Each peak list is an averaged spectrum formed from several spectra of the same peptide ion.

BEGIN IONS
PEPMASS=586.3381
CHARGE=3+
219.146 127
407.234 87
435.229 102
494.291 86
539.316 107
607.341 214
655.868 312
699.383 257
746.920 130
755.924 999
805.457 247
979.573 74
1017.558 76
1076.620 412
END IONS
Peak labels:
| m/z | ion |
|---|---|
| 494.29 | y4+ |
| 979.57 | y9+ |
| 1076.62 | y10+ |
| 607.34 | y11++ |
| 655.87 | y12++ |
| 699.38 | y13++ |
| 755.92 | y14++ |
| 805.46 | y15++ |
| 746.92 | y14-H2O++ |
| 219.15 | a2+ |
| 435.23 | internal LSPH |
Sequence: FVLSPHPTASLIYLAK (0.99)
PTMs: none; Calculated monoisotopic mass: 1755.9923 Da; Explained intensity: 92%; Order not shown by the fragments: T8-I12, Y13-K16

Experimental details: Species: Zea mays. Fragmented by CID.